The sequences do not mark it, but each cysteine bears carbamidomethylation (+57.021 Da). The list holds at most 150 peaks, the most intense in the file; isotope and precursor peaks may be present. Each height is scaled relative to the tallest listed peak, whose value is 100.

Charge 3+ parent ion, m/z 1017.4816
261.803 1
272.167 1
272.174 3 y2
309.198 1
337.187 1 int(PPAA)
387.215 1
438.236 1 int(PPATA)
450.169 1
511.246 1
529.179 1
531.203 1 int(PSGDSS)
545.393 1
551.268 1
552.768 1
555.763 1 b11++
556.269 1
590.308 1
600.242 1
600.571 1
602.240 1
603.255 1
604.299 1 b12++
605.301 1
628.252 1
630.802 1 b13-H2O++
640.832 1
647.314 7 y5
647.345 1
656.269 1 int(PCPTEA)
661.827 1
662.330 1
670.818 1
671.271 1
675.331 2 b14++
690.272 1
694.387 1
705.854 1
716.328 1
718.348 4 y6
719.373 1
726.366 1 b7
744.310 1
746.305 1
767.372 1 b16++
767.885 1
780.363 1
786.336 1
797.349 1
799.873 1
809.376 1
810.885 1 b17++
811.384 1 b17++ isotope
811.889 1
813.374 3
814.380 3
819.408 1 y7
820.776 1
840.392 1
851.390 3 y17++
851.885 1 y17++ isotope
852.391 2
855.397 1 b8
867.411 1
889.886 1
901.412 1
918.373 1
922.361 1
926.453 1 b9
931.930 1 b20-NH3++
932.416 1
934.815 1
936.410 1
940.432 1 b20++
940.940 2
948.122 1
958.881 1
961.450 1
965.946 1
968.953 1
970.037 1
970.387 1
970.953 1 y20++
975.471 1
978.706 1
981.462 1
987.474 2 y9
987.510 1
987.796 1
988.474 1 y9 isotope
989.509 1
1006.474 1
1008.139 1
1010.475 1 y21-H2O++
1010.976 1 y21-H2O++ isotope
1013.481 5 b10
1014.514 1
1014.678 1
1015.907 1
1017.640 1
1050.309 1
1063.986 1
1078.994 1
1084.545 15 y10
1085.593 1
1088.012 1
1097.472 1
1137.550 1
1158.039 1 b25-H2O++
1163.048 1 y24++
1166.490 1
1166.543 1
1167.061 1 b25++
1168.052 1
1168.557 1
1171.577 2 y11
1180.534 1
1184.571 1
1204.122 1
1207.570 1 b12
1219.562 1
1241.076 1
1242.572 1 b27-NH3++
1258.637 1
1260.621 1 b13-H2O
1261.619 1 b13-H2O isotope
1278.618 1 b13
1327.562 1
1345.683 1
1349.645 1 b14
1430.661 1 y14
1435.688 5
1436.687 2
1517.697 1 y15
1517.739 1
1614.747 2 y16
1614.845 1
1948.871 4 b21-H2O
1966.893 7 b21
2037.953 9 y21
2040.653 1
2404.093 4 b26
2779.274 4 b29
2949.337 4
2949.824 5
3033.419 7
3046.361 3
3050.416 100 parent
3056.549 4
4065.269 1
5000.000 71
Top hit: AAKPCPTEASPPAASPSGDSSPPATAPYDPR
Conf.: probable, 90%
Not ruled out: none found
Calculated mass: 3049.4087 Da; Precursor mass error: +4.7 ppm; Intensity explained: 55%; Cleavages seen: 18 of 30; From protein: Zinc finger CCCH domain-containing protein 4 (Zc3h4, Q6ZPZ3); Location: 1095-1125; Organism: Mus musculus

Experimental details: Source species: Mus musculus. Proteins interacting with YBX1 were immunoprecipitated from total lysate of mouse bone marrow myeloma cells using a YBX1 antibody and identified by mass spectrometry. The sample: material: bone marrow myeloma cells; treatment: immunoprecipitation with anti-YBX1 antibody; extract: YBX1 immunoprecipitate, in-gel trypsin digest. Proteolysis was carried out with trypsin. Note that the data were acquired on Q Exactive HF with CID fragmentation.